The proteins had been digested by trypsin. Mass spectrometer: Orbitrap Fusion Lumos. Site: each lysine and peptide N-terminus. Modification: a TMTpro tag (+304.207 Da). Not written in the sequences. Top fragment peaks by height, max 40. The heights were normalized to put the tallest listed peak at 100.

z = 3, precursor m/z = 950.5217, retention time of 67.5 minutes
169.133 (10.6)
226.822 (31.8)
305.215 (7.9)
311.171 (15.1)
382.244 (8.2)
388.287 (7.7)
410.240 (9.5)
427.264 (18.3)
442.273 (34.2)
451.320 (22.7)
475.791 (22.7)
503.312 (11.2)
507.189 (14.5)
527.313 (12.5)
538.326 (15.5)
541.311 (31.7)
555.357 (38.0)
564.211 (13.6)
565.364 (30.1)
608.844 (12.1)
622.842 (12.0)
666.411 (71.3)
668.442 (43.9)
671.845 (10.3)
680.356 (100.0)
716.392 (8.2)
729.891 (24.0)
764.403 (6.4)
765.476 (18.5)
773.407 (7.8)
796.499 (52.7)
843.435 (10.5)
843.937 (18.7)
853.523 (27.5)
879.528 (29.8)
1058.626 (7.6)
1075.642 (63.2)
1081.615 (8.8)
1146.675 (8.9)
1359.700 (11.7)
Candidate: HIIQGPMYDVSGTAPVNVTNK
Match confidence: very strong, 99%
Alternative assignments: none found
Order taken from the database: G12-T13, P15-V16
Peaks accounted for:
169.133 (10.6) <?>
226.822 (31.8) <?>
305.215 (7.9) <whole tag>
311.171 (15.1) <internal PVN>
382.244 (8.2) <?>
388.287 (7.7) <?>
410.240 (9.5) <internal PVNV>
427.264 (18.3) <b_5²⁺>
442.273 (34.2) <b_1>
451.320 (22.7) <y_1>
475.791 (22.7) <b_6²⁺>
503.312 (11.2) <?>
507.189 (14.5) <internal PMYD>
527.313 (12.5) <?>
538.326 (15.5) <y_7²⁺>
541.311 (31.7) <b_7²⁺>
555.357 (38.0) <b_2>
564.211 (13.6) <?>
565.364 (30.1) <y_2>
608.844 (12.1) <?>
622.842 (12.0) <b_8²⁺>
666.411 (71.3) <y_3>
668.442 (43.9) <b_3>
671.845 (10.3) <b_9-NH3²⁺>
680.356 (100.0) <b_9²⁺>
716.392 (8.2) <?>
729.891 (24.0) <b_10²⁺>
764.403 (6.4) <b_11-H2O²⁺>
765.476 (18.5) <y_4>
773.407 (7.8) <b_11²⁺>
796.499 (52.7) <b_4>
843.435 (10.5) <b_13-H2O²⁺>
843.937 (18.7) <b_13-H2O²⁺ isotope>
853.523 (27.5) <b_5>
879.528 (29.8) <y_5>
1058.626 (7.6) <y_7-NH3>
1075.642 (63.2) <y_7>
1081.615 (8.8) <b_7>
1146.675 (8.9) <y_8>
1359.700 (11.7) <b_9>